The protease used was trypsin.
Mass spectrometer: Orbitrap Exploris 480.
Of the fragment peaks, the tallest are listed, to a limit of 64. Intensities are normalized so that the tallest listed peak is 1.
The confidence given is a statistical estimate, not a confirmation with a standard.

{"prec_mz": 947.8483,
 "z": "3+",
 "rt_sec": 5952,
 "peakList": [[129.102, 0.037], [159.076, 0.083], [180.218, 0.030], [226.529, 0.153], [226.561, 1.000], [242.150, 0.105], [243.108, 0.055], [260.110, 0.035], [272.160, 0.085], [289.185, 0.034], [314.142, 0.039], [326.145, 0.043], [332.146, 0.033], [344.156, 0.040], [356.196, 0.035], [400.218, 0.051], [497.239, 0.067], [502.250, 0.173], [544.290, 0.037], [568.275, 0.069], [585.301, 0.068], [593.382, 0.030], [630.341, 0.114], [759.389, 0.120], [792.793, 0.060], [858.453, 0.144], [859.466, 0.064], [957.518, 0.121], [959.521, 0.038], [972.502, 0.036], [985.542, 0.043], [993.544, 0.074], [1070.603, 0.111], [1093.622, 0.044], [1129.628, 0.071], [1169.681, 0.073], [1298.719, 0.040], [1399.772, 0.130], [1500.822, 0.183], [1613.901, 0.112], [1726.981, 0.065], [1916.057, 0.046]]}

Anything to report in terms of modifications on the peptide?
None.

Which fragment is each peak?
502.25 [y4], 630.34 [y5], 759.39 [y6], 858.45 [y7], 957.52 [y8], 1070.60 [y9], 1169.68 [y10], 1298.72 [y11], 1399.77 [y12], 1500.82 [y13], 1613.90 [y14], 1726.98 [y15], 993.54 [y18^2+], 1093.62 [y20^2+], 159.08 [b2], 272.16 [b3], 400.22 [b4], 585.30 [b6], 129.10 [y1-18], 497.24 [b5-17], 568.28 [b6-17], 242.15 [LQ internal], 243.11 [QN internal], 332.15 [TTE internal], 344.16 [NAAS internal]

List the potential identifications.
SALQNAASIAGMLLTTEVLVVEKPEEK
Est. probability: 99%

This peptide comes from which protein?
Chaperonin GroEL (groEL, A0A1M7RV09), residues 502 to 528.

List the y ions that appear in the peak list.
y4, y5, y6, y7, y8, y9, y10, y11, y12, y13, y14, y15, y18 and y20.